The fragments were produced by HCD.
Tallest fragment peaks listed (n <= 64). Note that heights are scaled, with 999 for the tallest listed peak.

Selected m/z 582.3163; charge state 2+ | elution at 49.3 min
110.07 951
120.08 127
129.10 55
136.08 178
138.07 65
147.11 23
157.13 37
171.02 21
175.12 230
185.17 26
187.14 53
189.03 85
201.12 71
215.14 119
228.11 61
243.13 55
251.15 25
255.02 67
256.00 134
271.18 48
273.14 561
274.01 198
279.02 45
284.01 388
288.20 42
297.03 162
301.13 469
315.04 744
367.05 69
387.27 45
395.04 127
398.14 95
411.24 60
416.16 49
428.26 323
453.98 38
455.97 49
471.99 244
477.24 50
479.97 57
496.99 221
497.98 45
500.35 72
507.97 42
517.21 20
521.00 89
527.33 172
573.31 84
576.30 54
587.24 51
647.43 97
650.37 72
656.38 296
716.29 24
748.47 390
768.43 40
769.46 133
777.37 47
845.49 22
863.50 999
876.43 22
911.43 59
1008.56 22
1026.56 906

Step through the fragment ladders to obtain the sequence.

The neutral mass of the precursor (m/z 582.3163, 2+) is 1162.618 Da.

y ladder from the C-terminus, baseline water + proton = 19.018:
y1 175.12: +156.10 = R
y2 288.20: +113.08 = L/I
y3 387.27: +99.07 = V
y4 500.35: +113.08 = L/I
y5 647.43: +147.08 = F
y6 748.47: +101.04 = T
y7 863.50: +115.03 = D
y8 1026.56: +163.06 = Y
Whole peptide (MH+) minus the last y ion: 137.07 = H

Reading from the N-terminal end, the b series starts at a proton (1.007):
b2 301.13: +300.12 = tentatively H + Y, or N + W, order unknown
b3 416.16: +115.03 = D
b4 517.21: +101.05 = T
b6 777.37: +260.16 = tentatively F + L/I, order unknown
b7 876.43: +99.06 = V
What is left from the last b ion to MH+ less water: 269.18 = tentatively L/I + R, order unknown

Calculated mass 1162.613 Da; matched peptide HYDTFLVIR. Note that the steps do not separate L from I.

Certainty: almost certain, 99%
Assigned peaks:
110.07  Imm-H
120.08  Imm-F
136.08  Imm-Y
175.12  y1
271.18  y2-NH3
273.14  a2
288.20  y2
301.13  b2
387.27  y3
398.14  b3-H2O
416.16  b3
477.24  internal DTFL
500.35  y4
517.21  b4
573.31  parent-H2O++
647.43  y5
748.47  y6
777.37  b6
845.49  y7-H2O
863.50  y7
876.43  b7
1008.56  y8-H2O
1026.56  y8